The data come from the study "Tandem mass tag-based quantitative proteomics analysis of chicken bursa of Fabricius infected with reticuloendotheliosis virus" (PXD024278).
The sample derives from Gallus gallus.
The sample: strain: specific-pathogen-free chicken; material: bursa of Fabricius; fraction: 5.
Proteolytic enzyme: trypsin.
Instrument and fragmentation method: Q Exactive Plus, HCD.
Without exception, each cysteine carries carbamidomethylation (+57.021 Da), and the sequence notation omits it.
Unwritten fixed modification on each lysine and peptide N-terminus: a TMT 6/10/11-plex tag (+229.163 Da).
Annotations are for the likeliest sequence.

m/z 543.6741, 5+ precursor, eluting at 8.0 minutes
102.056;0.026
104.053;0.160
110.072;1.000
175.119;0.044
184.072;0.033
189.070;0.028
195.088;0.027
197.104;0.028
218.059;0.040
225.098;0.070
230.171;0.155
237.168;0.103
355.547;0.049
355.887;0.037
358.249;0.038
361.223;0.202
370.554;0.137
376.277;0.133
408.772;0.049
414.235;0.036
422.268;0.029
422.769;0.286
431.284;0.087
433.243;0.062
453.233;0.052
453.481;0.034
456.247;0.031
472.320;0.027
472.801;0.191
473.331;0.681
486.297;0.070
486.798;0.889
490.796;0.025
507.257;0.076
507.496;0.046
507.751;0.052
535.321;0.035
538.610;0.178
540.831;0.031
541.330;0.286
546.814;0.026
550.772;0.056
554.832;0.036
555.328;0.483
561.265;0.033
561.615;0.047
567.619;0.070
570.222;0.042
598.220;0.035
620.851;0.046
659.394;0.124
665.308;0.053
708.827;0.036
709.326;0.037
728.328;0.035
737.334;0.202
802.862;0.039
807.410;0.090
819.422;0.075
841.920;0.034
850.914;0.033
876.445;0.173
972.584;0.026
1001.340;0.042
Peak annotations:
376.28 → y1
473.33 → y2
237.17 → y2^2+
659.39 → y4
819.42 → y5
876.45 → y6
507.26 → y7^2+
550.77 → y8^2+
665.31 → y11^2+
708.83 → y12^2+
737.33 → y13^2+
802.86 → y14^2+
358.25 → b2^2+
422.77 → b3^2+
972.58 → b4
486.80 → b4^2+
555.33 → b5^2+
370.55 → b5^3+
620.85 → b6^2+
414.24 → b6^3+
433.24 → b7^3+
807.41 → b11^2+
538.61 → b11^3+
567.62 → b12^3+
728.33 → y13-H2O^2+
546.81 → b5-NH3^2+
841.92 → b12-H2O^2+
189.07 → internal MG
195.09 → internal HG
197.10 → internal SH-CO
218.06 → internal GC
225.10 → internal SH
102.06 → imm. E
104.05 → imm. M
110.07 → imm. H
230.17 → intact tag
709.33 → y12^2+ M+1
Proposed peptide: QKEQHMGSGGDSHGCGEPK via the M+1 peak
Estimated probability: 0.99
Chemical formula: C103[13C]12H184N31[15N]3O37S2
Cleavages seen: 14 of 18
Protein's organism: Gallus gallus
Measured neutral mass: 2713.334 Da (M+1 peak)